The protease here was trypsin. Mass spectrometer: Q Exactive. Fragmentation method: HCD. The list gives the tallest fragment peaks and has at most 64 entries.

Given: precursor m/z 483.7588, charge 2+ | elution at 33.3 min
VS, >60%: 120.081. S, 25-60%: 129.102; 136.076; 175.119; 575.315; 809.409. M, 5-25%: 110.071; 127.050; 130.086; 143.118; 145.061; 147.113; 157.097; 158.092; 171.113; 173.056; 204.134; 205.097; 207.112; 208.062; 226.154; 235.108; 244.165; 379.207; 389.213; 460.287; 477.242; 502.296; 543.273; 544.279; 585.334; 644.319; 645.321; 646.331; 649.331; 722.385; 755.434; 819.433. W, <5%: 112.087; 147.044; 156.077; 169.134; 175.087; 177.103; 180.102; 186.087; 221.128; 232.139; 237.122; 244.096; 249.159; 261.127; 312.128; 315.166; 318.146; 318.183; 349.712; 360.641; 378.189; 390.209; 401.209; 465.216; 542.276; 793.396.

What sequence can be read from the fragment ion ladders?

The 2+ precursor ion, m/z 483.7588, has neutral mass 965.503 Da.

y ladder (C-terminus first), start = water + proton (19.018):
y1 147.113: +128.095 = K
y2 204.134: +57.021 = G
y4 389.213: +185.079 = maybe A + N, or G + Q; order not shown
y5 502.296: +113.083 = L/I
y6 649.331: +147.035 = M(+15.99)
y8 819.433: +170.102 = maybe A + V, or G + L/I; order not shown
Taking the last y ion from MH+ leaves 147.08 = F

b ions in order from the N-terminus, measured from a proton (1.007):
b2 205.097: +204.090 = maybe F + G; order not shown
b3 318.183: +113.086 = L/I
b4 465.216: +147.033 = M(+15.99)

From b 205.097, y 819.433 and the neutral mass: 57.01 = G

Putting the steps together: FGLM[+15.9949]L<185.079>GK. This is not a full sequence. I and L are not distinguished.

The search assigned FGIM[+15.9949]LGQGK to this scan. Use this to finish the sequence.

185.079 = GQ (calculated 185.080)
Total: 965.500 Da calculated, 965.503 Da from the precursor.

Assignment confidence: firm
Peak assignments:
- imm(F), 120.081
- y1-H2O, 129.102
- y5, 502.296
- y4, 389.213
- y6, 649.331
- y6-CH4SO, 585.334
- y8, 819.433
- b2, 205.097
- y2, 204.134
- y1, 147.113
- y1-NH3, 130.086
- internal GIM[+15.9949], 318.146
- b3, 318.183
- b4, 465.216
- y3-NH3, 315.166
- a2, 177.103